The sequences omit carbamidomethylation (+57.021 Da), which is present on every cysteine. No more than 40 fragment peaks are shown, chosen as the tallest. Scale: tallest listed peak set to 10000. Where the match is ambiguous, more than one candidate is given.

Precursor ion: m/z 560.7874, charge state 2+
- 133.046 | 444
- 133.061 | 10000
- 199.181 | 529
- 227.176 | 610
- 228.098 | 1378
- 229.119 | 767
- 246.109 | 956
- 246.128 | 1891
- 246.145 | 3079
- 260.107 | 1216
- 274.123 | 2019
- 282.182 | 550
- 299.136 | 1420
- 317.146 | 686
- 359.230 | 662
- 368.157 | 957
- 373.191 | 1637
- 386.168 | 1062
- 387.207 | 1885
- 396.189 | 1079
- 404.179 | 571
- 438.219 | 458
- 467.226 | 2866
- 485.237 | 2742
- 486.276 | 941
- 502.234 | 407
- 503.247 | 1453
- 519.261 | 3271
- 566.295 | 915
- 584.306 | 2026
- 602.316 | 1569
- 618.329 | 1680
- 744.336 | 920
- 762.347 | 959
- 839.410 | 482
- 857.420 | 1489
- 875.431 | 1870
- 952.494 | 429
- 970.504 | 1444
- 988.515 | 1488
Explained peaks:
133.061 y_1+ +N
246.145 y_2+ +L
359.230 y_3+ +L
519.261 y_4+ +C
618.329 y_5+ +V
246.109 b_3+ +SGT
317.146 b_4+ +A
404.179 b_5+ +S
503.247 b_6+ +V
602.316 b_7+ +V
762.347 b_8+ +C
875.431 b_9+ +L
988.515 b_10+ +L
229.119 y_2-NH3+
502.234 y_4-NH3+
228.098 b_3-H2O+
299.136 b_4-H2O+
386.168 b_5-H2O+
485.237 b_6-H2O+
584.306 b_7-H2O+
744.336 b_8-H2O+
857.420 b_9-H2O+
970.504 b_10-H2O+
199.181 internal LL-CO
227.176 internal LL
246.128 internal CL-CO
260.107 internal VC
274.123 internal CL
373.191 internal VCL
387.207 internal CLL
486.276 internal VCLL
Top candidate: SGTASVVCLLN
Certainty: very high
Modifications: only the fixed ones
Formula: C46H81N13O17S
Theoretical neutral mass: 1119.5594 Da
Mass error: +0.7 ppm
Intensity explained: 87%
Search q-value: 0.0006
Peptide ends: one end was not made by the enzyme
Order taken from the database: S1-T3

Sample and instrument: The sample under study is from Homo sapiens. Sample conditions: material: blood plasma IgG; clinical group: healthy control. The digesting enzyme was trypsin. Acquired on Orbitrap Fusion Lumos with HCD.